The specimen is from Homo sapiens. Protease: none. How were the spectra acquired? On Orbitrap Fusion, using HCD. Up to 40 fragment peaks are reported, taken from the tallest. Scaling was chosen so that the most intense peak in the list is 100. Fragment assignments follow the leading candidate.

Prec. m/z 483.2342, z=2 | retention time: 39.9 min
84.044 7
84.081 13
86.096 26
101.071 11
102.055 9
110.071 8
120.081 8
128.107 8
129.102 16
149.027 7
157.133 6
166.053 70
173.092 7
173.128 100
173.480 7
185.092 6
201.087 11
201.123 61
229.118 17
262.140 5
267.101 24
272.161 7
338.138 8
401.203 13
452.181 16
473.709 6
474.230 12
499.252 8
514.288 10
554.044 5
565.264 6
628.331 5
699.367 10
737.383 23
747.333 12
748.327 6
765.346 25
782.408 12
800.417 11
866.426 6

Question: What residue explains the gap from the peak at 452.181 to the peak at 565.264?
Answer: The separation is 113.083, consistent with leucine or isoleucine (L/I) at residue mass 113.084.

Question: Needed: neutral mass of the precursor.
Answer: With 1.00728 as the proton mass, (m/z − 1.00728) × 2 = 964.454 Da.

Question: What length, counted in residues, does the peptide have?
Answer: Residues: 9.

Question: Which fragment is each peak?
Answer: {"166.053": "y1", "267.101": "y2", "338.138": "y3", "452.181": "y4", "565.264": "y5", "765.346": "y7", "201.123": "b2", "272.161": "b3", "401.203": "b4", "514.288": "b5", "628.331": "b6", "699.367": "b7", "800.417": "b8", "747.333": "y7-H2O", "782.408": "b8-H2O", "173.128": "a2", "474.230": "prec-H2O++", "173.092": "internal AT", "201.087": "internal AE", "84.044": "imm(E-H2O)", "86.096": "imm(L/I)", "102.055": "imm(E)"}

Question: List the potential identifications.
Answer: TVAEINATM(+15.99), firm